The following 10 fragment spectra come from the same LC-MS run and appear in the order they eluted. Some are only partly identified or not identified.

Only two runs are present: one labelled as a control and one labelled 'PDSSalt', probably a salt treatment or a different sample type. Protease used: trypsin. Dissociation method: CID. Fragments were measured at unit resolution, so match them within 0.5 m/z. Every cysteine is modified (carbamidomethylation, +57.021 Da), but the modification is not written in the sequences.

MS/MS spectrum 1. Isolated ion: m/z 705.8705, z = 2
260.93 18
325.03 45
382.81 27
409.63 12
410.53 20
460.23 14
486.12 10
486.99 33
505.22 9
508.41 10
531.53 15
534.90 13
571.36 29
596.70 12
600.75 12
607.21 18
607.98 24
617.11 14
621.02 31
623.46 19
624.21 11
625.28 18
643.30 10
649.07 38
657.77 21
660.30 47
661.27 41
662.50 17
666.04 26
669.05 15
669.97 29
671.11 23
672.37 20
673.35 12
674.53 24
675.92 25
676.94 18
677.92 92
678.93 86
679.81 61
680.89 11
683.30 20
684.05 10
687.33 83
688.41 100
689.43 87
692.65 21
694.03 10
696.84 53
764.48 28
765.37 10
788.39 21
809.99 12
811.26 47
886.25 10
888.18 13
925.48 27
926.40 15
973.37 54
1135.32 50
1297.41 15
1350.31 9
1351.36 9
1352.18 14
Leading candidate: AVVSEHKEELNR, 0.90
Mods: none
Theoretical neutral mass: 1409.7263 Da
Precursor error: +0.1 ppm
Bond coverage: 6 of 11
Ion assignments:
260.93 18 unknown
325.03 45 unknown
382.81 27 unknown
409.63 12 unknown
410.53 20 unknown
460.23 14 unknown
486.12 10 b5
486.99 33 unknown
505.22 9 unknown
508.41 10 unknown
531.53 15 y4
534.90 13 unknown
571.36 29 y9++
596.70 12 unknown
600.75 12 unknown
607.21 18 unknown
607.98 24 unknown
617.11 14 unknown
621.02 31 y10++
623.46 19 b6
624.21 11 unknown
625.28 18 unknown
643.30 10 y5-NH3
649.07 38 unknown
657.77 21 unknown
660.30 47 y5
661.27 41 unknown
662.50 17 unknown
666.04 26 unknown
669.05 15 unknown
669.97 29 unknown
671.11 23 unknown
672.37 20 unknown
673.35 12 unknown
674.53 24 unknown
675.92 25 unknown
676.94 18 unknown
677.92 92 unknown
678.93 86 unknown
679.81 61 unknown
680.89 11 unknown
683.30 20 unknown
684.05 10 unknown
687.33 83 unknown
688.41 100 unknown
689.43 87 unknown
692.65 21 unknown
694.03 10 unknown
696.84 53 prec-H2O++
764.48 28 unknown
765.37 10 unknown
788.39 21 y6
809.99 12 unknown
811.26 47 unknown
886.25 10 unknown
888.18 13 unknown
925.48 27 y7
926.40 15 y7 isotope
973.37 54 unknown
1135.32 50 unknown
1297.41 15 unknown
1350.31 9 unknown
1351.36 9 unknown
1352.18 14 unknown

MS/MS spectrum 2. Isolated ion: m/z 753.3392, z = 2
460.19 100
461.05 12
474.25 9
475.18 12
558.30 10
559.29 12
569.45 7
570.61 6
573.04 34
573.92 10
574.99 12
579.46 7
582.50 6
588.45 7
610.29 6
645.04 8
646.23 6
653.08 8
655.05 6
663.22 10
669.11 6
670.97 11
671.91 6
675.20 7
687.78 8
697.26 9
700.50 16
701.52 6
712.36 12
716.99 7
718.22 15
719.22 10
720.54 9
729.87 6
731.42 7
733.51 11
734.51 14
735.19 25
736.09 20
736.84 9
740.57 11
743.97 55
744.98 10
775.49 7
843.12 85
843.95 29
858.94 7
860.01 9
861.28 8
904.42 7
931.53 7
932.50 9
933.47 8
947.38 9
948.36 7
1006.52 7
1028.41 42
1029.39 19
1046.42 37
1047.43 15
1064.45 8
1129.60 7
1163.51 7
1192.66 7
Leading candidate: AAAEVCEESVPGMR, 0.99
Mods: only the fixed ones
Theoretical neutral mass: 1504.6650 Da
Precursor error: -0.8 ppm
Bond coverage: 6 of 13
Ion assignments:
460.19 100 y4
461.05 12 y4 isotope
474.25 9 unknown
475.18 12 unknown
558.30 10 unknown
559.29 12 y5
569.45 7 unknown
570.61 6 unknown
573.04 34 unknown
573.92 10 unknown
574.99 12 unknown
579.46 7 unknown
582.50 6 unknown
588.45 7 unknown
610.29 6 unknown
645.04 8 unknown
646.23 6 unknown
653.08 8 unknown
655.05 6 unknown
663.22 10 unknown
669.11 6 unknown
670.97 11 unknown
671.91 6 unknown
675.20 7 unknown
687.78 8 unknown
697.26 9 unknown
700.50 16 unknown
701.52 6 unknown
712.36 12 unknown
716.99 7 unknown
718.22 15 unknown
719.22 10 unknown
720.54 9 unknown
729.87 6 unknown
731.42 7 b7
733.51 11 unknown
734.51 14 unknown
735.19 25 unknown
736.09 20 unknown
736.84 9 unknown
740.57 11 unknown
743.97 55 prec-H2O++
744.98 10 unknown
775.49 7 y7
843.12 85 unknown
843.95 29 unknown
858.94 7 unknown
860.01 9 unknown
861.28 8 unknown
904.42 7 y8
931.53 7 unknown
932.50 9 unknown
933.47 8 unknown
947.38 9 b9
948.36 7 unknown
1006.52 7 unknown
1028.41 42 b10-H2O
1029.39 19 b10-H2O isotope
1046.42 37 b10
1047.43 15 b10 isotope
1064.45 8 y9
1129.60 7 unknown
1163.51 7 y10
1192.66 7 unknown

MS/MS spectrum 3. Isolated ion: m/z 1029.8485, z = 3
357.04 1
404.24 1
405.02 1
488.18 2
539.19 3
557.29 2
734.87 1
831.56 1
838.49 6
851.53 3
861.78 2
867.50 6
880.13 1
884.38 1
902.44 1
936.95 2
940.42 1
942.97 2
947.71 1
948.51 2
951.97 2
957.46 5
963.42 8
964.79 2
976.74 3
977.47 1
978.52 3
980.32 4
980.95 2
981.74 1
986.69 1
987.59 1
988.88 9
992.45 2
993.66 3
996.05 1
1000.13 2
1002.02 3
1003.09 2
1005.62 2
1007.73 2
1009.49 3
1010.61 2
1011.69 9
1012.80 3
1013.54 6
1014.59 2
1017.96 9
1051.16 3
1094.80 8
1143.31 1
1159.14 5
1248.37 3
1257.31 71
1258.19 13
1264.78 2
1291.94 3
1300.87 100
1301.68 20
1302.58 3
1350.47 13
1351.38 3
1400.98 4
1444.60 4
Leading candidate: ISSTVSPVESSQTTAEVQKDPLGADVGEQK, 0.90
Mods: none
Theoretical neutral mass: 3086.5255 Da
Precursor error: -0.6 ppm
Bond coverage: 9 of 29
Ion assignments:
357.04 1 unknown
404.24 1 unknown
405.02 1 unknown
488.18 2 unknown
539.19 3 unknown
557.29 2 unknown
734.87 1 unknown
831.56 1 unknown
838.49 6 y24+++
851.53 3 unknown
861.78 2 unknown
867.50 6 y25+++
880.13 1 unknown
884.38 1 unknown
902.44 1 unknown
936.95 2 unknown
940.42 1 unknown
942.97 2 unknown
947.71 1 unknown
948.51 2 unknown
951.97 2 unknown
957.46 5 unknown
963.42 8 y28+++
964.79 2 unknown
976.74 3 unknown
977.47 1 unknown
978.52 3 unknown
980.32 4 unknown
980.95 2 unknown
981.74 1 unknown
986.69 1 unknown
987.59 1 unknown
988.88 9 unknown
992.45 2 unknown
993.66 3 unknown
996.05 1 unknown
1000.13 2 unknown
1002.02 3 unknown
1003.09 2 unknown
1005.62 2 unknown
1007.73 2 unknown
1009.49 3 unknown
1010.61 2 unknown
1011.69 9 unknown
1012.80 3 unknown
1013.54 6 y10
1014.59 2 y10 isotope
1017.96 9 unknown
1051.16 3 y20++
1094.80 8 y21++
1143.31 1 unknown
1159.14 5 y22++
1248.37 3 unknown
1257.31 71 y24++
1258.19 13 unknown
1264.78 2 unknown
1291.94 3 unknown
1300.87 100 y25++
1301.68 20 unknown
1302.58 3 unknown
1350.47 13 y26++
1351.38 3 unknown
1400.98 4 y27++
1444.60 4 unknown

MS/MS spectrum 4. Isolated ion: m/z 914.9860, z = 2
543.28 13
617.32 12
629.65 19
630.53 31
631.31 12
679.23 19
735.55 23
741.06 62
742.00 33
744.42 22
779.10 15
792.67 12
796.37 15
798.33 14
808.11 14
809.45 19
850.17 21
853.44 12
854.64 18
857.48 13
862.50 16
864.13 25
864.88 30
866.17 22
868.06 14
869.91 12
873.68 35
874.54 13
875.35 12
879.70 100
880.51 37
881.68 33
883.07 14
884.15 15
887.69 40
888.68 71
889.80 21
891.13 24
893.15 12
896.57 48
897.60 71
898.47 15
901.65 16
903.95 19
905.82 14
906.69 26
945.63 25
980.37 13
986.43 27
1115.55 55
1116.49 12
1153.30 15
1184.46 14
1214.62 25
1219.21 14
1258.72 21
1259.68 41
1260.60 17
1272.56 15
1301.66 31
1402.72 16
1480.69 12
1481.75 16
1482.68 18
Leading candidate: LNQATSVEEIDELIVR, 0.90
Mods: none
Theoretical neutral mass: 1827.9578 Da
Precursor error: -0.2 ppm
Bond coverage: 7 of 15
Ion assignments:
543.28 13 unknown
617.32 12 unknown
629.65 19 unknown
630.53 31 unknown
631.31 12 unknown
679.23 19 unknown
735.55 23 unknown
741.06 62 unknown
742.00 33 unknown
744.42 22 y6
779.10 15 unknown
792.67 12 unknown
796.37 15 unknown
798.33 14 unknown
808.11 14 unknown
809.45 19 unknown
850.17 21 unknown
853.44 12 unknown
854.64 18 unknown
857.48 13 y7
862.50 16 unknown
864.13 25 unknown
864.88 30 unknown
866.17 22 unknown
868.06 14 unknown
869.91 12 unknown
873.68 35 unknown
874.54 13 unknown
875.35 12 unknown
879.70 100 unknown
880.51 37 unknown
881.68 33 unknown
883.07 14 unknown
884.15 15 unknown
887.69 40 unknown
888.68 71 unknown
889.80 21 unknown
891.13 24 unknown
893.15 12 unknown
896.57 48 unknown
897.60 71 unknown
898.47 15 unknown
901.65 16 unknown
903.95 19 unknown
905.82 14 prec-H2O++
906.69 26 unknown
945.63 25 unknown
980.37 13 unknown
986.43 27 y8
1115.55 55 y9
1116.49 12 y9 isotope
1153.30 15 unknown
1184.46 14 unknown
1214.62 25 y10
1219.21 14 unknown
1258.72 21 unknown
1259.68 41 unknown
1260.60 17 unknown
1272.56 15 unknown
1301.66 31 y11
1402.72 16 y12
1480.69 12 unknown
1481.75 16 unknown
1482.68 18 unknown

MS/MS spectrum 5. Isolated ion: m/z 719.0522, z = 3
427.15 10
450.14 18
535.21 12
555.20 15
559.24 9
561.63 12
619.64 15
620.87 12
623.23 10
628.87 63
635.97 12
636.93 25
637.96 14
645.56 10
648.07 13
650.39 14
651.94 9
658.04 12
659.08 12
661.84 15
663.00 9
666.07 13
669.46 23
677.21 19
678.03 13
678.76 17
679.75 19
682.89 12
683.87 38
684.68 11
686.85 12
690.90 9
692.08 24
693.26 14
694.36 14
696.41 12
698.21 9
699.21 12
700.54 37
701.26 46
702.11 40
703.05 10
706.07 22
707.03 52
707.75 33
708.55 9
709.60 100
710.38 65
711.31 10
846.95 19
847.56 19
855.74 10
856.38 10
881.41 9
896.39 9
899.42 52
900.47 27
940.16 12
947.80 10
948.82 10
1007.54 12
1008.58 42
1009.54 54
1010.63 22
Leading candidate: FPSLPPLFQQTPNAVEELK, 0.60
Ion assignments:
427.15 10 unknown
450.14 18 unknown
535.21 12 unknown
555.20 15 unknown
559.24 9 unknown
561.63 12 unknown
619.64 15 unknown
620.87 12 unknown
623.23 10 unknown
628.87 63 y11++ or b11++
635.97 12 unknown
636.93 25 unknown
637.96 14 unknown
645.56 10 unknown
648.07 13 unknown
650.39 14 unknown
651.94 9 unknown
658.04 12 unknown
659.08 12 unknown
661.84 15 unknown
663.00 9 unknown
666.07 13 unknown
669.46 23 unknown
677.21 19 unknown
678.03 13 unknown
678.76 17 unknown
679.75 19 unknown
682.89 12 unknown
683.87 38 unknown
684.68 11 unknown
686.85 12 unknown
690.90 9 unknown
692.08 24 unknown
693.26 14 unknown
694.36 14 unknown
696.41 12 unknown
698.21 9 unknown
699.21 12 unknown
700.54 37 unknown
701.26 46 unknown
702.11 40 unknown
703.05 10 unknown
706.07 22 unknown
707.03 52 unknown
707.75 33 unknown
708.55 9 unknown
709.60 100 unknown
710.38 65 unknown
711.31 10 unknown
846.95 19 unknown
847.56 19 unknown
855.74 10 unknown
856.38 10 unknown
881.41 9 b8-H2O or y8-H2O
896.39 9 unknown
899.42 52 y8 or b8
900.47 27 unknown
940.16 12 unknown
947.80 10 unknown
948.82 10 unknown
1007.54 12 unknown
1008.58 42 unknown
1009.54 54 unknown
1010.63 22 unknown

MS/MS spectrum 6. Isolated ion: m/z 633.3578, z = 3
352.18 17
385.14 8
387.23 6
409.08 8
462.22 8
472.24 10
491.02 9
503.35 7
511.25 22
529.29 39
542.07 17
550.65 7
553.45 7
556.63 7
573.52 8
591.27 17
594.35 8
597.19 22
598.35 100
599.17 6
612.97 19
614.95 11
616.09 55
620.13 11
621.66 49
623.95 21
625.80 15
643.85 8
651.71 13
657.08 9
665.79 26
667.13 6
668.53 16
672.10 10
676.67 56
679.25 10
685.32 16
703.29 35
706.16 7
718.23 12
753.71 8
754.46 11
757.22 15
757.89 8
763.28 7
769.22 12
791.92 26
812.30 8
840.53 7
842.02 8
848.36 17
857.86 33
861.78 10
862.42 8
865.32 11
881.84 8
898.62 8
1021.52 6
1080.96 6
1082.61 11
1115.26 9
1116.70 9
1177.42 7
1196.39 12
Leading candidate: LALGTLALEEALSSGSPIR, 0.99
Mods: none
Theoretical neutral mass: 1897.0520 Da
Precursor error: -0.2 ppm
Bond coverage: 10 of 18
Ion assignments:
352.18 17 y7++
385.14 8 y3
387.23 6 unknown
409.08 8 unknown
462.22 8 unknown
472.24 10 y4
491.02 9 unknown
503.35 7 unknown
511.25 22 y5-H2O
529.29 39 y5
542.07 17 b11++
550.65 7 unknown
553.45 7 unknown
556.63 7 unknown
573.52 8 y11++
591.27 17 unknown
594.35 8 unknown
597.19 22 unknown
598.35 100 b12++
599.17 6 unknown
612.97 19 unknown
614.95 11 unknown
616.09 55 y6
620.13 11 unknown
621.66 49 unknown
623.95 21 unknown
625.80 15 unknown
643.85 8 unknown
651.71 13 unknown
657.08 9 unknown
665.79 26 y13++
667.13 6 unknown
668.53 16 unknown
672.10 10 unknown
676.67 56 b14-H2O++
679.25 10 unknown
685.32 16 b14++ or y7-H2O
703.29 35 y7
706.16 7 unknown
718.23 12 unknown
753.71 8 unknown
754.46 11 unknown
757.22 15 b16++
757.89 8 unknown
763.28 7 unknown
769.22 12 unknown
791.92 26 unknown
812.30 8 unknown
840.53 7 unknown
842.02 8 unknown
848.36 17 unknown
857.86 33 y17++
861.78 10 unknown
862.42 8 b18++
865.32 11 unknown
881.84 8 unknown
898.62 8 unknown
1021.52 6 unknown
1080.96 6 unknown
1082.61 11 b11
1115.26 9 unknown
1116.70 9 unknown
1177.42 7 unknown
1196.39 12 unknown

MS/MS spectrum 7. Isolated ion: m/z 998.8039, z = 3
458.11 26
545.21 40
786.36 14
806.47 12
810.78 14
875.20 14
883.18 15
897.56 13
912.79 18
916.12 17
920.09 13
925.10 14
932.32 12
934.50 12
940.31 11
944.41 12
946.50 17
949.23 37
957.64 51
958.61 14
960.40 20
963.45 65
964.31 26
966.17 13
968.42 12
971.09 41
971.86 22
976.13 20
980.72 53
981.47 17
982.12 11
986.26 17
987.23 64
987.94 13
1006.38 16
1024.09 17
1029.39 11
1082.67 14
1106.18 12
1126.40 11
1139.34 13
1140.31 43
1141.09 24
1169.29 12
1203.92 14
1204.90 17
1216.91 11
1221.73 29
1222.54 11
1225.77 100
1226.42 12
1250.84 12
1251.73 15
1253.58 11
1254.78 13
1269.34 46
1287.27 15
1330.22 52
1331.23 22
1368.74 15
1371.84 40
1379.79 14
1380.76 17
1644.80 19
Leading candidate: YLGGIEDGYSALEYIDTQGYQLSPDAR, 0.90
Mods: none
Theoretical neutral mass: 2993.3931 Da
Precursor error: -1.1 ppm
Bond coverage: 10 of 26
Ion assignments:
458.11 26 y4
545.21 40 y5
786.36 14 y7
806.47 12 unknown
810.78 14 unknown
875.20 14 unknown
883.18 15 unknown
897.56 13 unknown
912.79 18 unknown
916.12 17 unknown
920.09 13 unknown
925.10 14 unknown
932.32 12 y8-NH3
934.50 12 unknown
940.31 11 unknown
944.41 12 unknown
946.50 17 unknown
949.23 37 y8
957.64 51 unknown
958.61 14 unknown
960.40 20 unknown
963.45 65 unknown
964.31 26 unknown
966.17 13 unknown
968.42 12 b9
971.09 41 unknown
971.86 22 unknown
976.13 20 unknown
980.72 53 unknown
981.47 17 unknown
982.12 11 unknown
986.26 17 unknown
987.23 64 unknown
987.94 13 unknown
1006.38 16 y9
1024.09 17 unknown
1029.39 11 unknown
1082.67 14 unknown
1106.18 12 unknown
1126.40 11 b11
1139.34 13 unknown
1140.31 43 unknown
1141.09 24 unknown
1169.29 12 b21++
1203.92 14 unknown
1204.90 17 unknown
1216.91 11 unknown
1221.73 29 unknown
1222.54 11 unknown
1225.77 100 b22++
1226.42 12 unknown
1250.84 12 unknown
1251.73 15 unknown
1253.58 11 unknown
1254.78 13 unknown
1269.34 46 b23++
1287.27 15 unknown
1330.22 52 unknown
1331.23 22 unknown
1368.74 15 b13
1371.84 40 unknown
1379.79 14 unknown
1380.76 17 unknown
1644.80 19 b15

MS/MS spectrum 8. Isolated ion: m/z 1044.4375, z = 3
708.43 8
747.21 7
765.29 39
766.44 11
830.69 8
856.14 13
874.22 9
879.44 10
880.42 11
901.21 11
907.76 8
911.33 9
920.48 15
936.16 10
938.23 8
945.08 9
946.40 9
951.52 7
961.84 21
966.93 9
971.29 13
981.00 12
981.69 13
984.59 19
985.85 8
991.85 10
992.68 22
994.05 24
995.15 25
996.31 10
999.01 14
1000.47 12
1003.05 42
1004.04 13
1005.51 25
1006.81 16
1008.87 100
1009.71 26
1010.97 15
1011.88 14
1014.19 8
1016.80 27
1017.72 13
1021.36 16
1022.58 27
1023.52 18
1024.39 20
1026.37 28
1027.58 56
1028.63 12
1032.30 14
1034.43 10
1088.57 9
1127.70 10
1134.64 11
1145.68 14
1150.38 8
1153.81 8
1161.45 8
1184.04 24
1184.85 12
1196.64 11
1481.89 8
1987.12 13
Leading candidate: DGGGNDGDGGGEDDYEEAEFGPLLGFSEVAR, 0.60
Ion assignments:
708.43 8 y6
747.21 7 unknown
765.29 39 y7
766.44 11 y7 isotope
830.69 8 unknown
856.14 13 b18++
874.22 9 unknown
879.44 10 unknown
880.42 11 unknown
901.21 11 unknown
907.76 8 unknown
911.33 9 b19-H2O++
920.48 15 b19++
936.16 10 unknown
938.23 8 unknown
945.08 9 unknown
946.40 9 unknown
951.52 7 unknown
961.84 21 unknown
966.93 9 unknown
971.29 13 b12-NH3
981.00 12 unknown
981.69 13 unknown
984.59 19 unknown
985.85 8 unknown
991.85 10 unknown
992.68 22 unknown
994.05 24 b20++
995.15 25 unknown
996.31 10 unknown
999.01 14 unknown
1000.47 12 unknown
1003.05 42 unknown
1004.04 13 unknown
1005.51 25 unknown
1006.81 16 unknown
1008.87 100 unknown
1009.71 26 unknown
1010.97 15 unknown
1011.88 14 unknown
1014.19 8 unknown
1016.80 27 unknown
1017.72 13 unknown
1021.36 16 unknown
1022.58 27 b21++
1023.52 18 unknown
1024.39 20 unknown
1026.37 28 unknown
1027.58 56 unknown
1028.63 12 unknown
1032.30 14 unknown
1034.43 10 unknown
1088.57 9 y10
1127.70 10 b23++ or y11-H2O
1134.64 11 unknown
1145.68 14 y11
1150.38 8 unknown
1153.81 8 unknown
1161.45 8 unknown
1184.04 24 b24++
1184.85 12 unknown
1196.64 11 unknown
1481.89 8 unknown
1987.12 13 unknown

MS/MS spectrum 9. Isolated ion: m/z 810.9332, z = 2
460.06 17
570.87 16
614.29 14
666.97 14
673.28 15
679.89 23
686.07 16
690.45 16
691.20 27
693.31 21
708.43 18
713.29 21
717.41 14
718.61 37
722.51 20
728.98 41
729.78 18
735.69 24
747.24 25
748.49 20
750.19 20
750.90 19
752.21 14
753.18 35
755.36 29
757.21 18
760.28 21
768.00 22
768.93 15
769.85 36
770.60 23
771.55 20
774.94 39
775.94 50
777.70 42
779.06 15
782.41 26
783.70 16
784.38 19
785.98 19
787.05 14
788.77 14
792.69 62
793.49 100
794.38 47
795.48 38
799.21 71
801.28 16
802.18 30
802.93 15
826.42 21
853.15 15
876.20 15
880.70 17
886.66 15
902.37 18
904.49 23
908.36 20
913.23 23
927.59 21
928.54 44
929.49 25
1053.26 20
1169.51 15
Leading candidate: ANPVALFLSSAMMLR, 0.90
Mods: none
Theoretical neutral mass: 1619.8528 Da
Precursor error: -0.6 ppm
Bond coverage: 4 of 14
Ion assignments:
460.06 17 unknown
570.87 16 unknown
614.29 14 unknown
666.97 14 unknown
673.28 15 unknown
679.89 23 unknown
686.07 16 unknown
690.45 16 unknown
691.20 27 unknown
693.31 21 unknown
708.43 18 y6
713.29 21 b7
717.41 14 unknown
718.61 37 y13++
722.51 20 unknown
728.98 41 unknown
729.78 18 unknown
735.69 24 unknown
747.24 25 unknown
748.49 20 unknown
750.19 20 unknown
750.90 19 unknown
752.21 14 unknown
753.18 35 unknown
755.36 29 unknown
757.21 18 unknown
760.28 21 unknown
768.00 22 unknown
768.93 15 unknown
769.85 36 unknown
770.60 23 unknown
771.55 20 unknown
774.94 39 unknown
775.94 50 unknown
777.70 42 unknown
779.06 15 unknown
782.41 26 unknown
783.70 16 unknown
784.38 19 unknown
785.98 19 unknown
787.05 14 unknown
788.77 14 unknown
792.69 62 unknown
793.49 100 unknown
794.38 47 unknown
795.48 38 unknown
799.21 71 unknown
801.28 16 unknown
802.18 30 prec-H2O++
802.93 15 unknown
826.42 21 b8
853.15 15 unknown
876.20 15 unknown
880.70 17 unknown
886.66 15 unknown
902.37 18 unknown
904.49 23 unknown
908.36 20 y8
913.23 23 unknown
927.59 21 unknown
928.54 44 unknown
929.49 25 unknown
1053.26 20 unknown
1169.51 15 unknown

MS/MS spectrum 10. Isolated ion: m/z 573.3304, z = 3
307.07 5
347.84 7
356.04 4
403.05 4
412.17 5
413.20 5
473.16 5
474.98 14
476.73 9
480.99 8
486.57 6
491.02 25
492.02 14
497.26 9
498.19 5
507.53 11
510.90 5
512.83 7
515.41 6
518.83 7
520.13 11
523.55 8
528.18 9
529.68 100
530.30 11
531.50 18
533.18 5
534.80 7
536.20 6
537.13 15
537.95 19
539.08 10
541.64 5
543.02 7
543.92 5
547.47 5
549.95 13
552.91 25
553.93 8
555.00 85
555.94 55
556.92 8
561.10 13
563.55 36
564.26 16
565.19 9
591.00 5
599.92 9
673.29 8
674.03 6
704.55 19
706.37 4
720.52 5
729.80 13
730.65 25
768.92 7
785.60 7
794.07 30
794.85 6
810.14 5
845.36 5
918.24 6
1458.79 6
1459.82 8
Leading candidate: IGEIPAIEEFVFLKL, 0.90
Mods: none
Theoretical neutral mass: 1716.9702 Da
Precursor error: -0.5 ppm
Bond coverage: 6 of 14
Ion assignments:
307.07 5 unknown
347.84 7 b7++
356.04 4 unknown
403.05 4 unknown
412.17 5 b8++
413.20 5 unknown
473.16 5 unknown
474.98 14 unknown
476.73 9 b9++
480.99 8 unknown
486.57 6 unknown
491.02 25 unknown
492.02 14 unknown
497.26 9 unknown
498.19 5 unknown
507.53 11 unknown
510.90 5 unknown
512.83 7 y8++
515.41 6 unknown
518.83 7 unknown
520.13 11 y4
523.55 8 unknown
528.18 9 unknown
529.68 100 unknown
530.30 11 unknown
531.50 18 unknown
533.18 5 unknown
534.80 7 unknown
536.20 6 unknown
537.13 15 unknown
537.95 19 unknown
539.08 10 unknown
541.64 5 unknown
543.02 7 unknown
543.92 5 unknown
547.47 5 unknown
549.95 13 unknown
552.91 25 unknown
553.93 8 unknown
555.00 85 unknown
555.94 55 unknown
556.92 8 unknown
561.10 13 unknown
563.55 36 unknown
564.26 16 unknown
565.19 9 unknown
591.00 5 b11-H2O++
599.92 9 b11++
673.29 8 b12++
674.03 6 unknown
704.55 19 unknown
706.37 4 unknown
720.52 5 unknown
729.80 13 b13++
730.65 25 unknown
768.92 7 unknown
785.60 7 unknown
794.07 30 b14++ or y14-H2O++
794.85 6 unknown
810.14 5 unknown
845.36 5 unknown
918.24 6 unknown
1458.79 6 b13
1459.82 8 unknown